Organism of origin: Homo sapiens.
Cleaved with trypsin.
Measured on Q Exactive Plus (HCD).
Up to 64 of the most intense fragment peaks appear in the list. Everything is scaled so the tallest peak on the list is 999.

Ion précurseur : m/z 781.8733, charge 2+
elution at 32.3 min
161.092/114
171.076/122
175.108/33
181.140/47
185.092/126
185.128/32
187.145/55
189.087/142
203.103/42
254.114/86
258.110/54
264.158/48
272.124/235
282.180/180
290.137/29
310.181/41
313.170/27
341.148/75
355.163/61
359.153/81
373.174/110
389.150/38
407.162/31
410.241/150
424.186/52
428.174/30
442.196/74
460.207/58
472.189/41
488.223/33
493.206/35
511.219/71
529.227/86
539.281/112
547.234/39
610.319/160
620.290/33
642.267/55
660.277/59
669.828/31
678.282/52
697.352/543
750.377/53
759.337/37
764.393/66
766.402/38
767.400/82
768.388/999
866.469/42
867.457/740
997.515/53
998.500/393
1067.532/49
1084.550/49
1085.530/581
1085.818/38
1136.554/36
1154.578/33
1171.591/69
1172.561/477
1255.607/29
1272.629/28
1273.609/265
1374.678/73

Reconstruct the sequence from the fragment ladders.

A precursor at m/z 781.8733 with charge 2+ means a neutral mass of 1561.732 Da.

y series read C-terminus first; origin at water plus a proton (19.018):
y1 185.128: +166.110 = R(+10.01)
y2 282.180: +97.052 = P
y3 410.241: +128.061 = Q
y4 539.281: +129.040 = E
y5 610.319: +71.038 = A
y6 697.352: +87.033 = S
y7 768.388: +71.036 = A
y8 867.457: +99.069 = V
y9 998.500: +131.043 = M
y10 1085.530: +87.030 = S
y11 1172.561: +87.031 = S
y12 1273.609: +101.048 = T
Remaining mass between the last y ion and MH+: 289.13 = an unresolved gap

b ions in order from the N-terminus, measured from a proton (1.007):
b2 189.087: +188.080 = possibly G + M, or S + T (order not shown)
b3 290.137: +101.050 = T

Reading, N- to C-terminus: <188.080>TTSSMVASAEQPR[Label:13C(6)15N(4)] (unresolved stretches are given as masses).

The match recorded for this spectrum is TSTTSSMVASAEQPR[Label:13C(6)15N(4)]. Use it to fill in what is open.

TS accounts for the 188.080 gap (calc. 188.080).
Whole peptide: calculated 1561.728 Da, measured 1561.732.

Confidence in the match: secure
What each peak is: 185.128 y1, 282.180 y2, 410.241 y3, 539.281 y4, 610.319 y5, 697.352 y6, 768.388 y7, 867.457 y8, 998.500 y9, 1085.530 y10, 1172.561 y11, 1273.609 y12, 189.087 b2, 290.137 b3, 750.377 y7-H2O, 1255.607 y12-H2O, 171.076 b2-H2O, 272.124 b3-H2O, 373.174 b4-H2O, 460.207 b5-H2O, 547.234 b6-H2O, 678.282 b7-H2O, 161.092 a2, 175.108 int(TT-CO), 185.092 int(TT-H2O), 203.103 int(TT), 258.110 int(EQ), 355.163 int(EQP), 407.162 int(TSSM)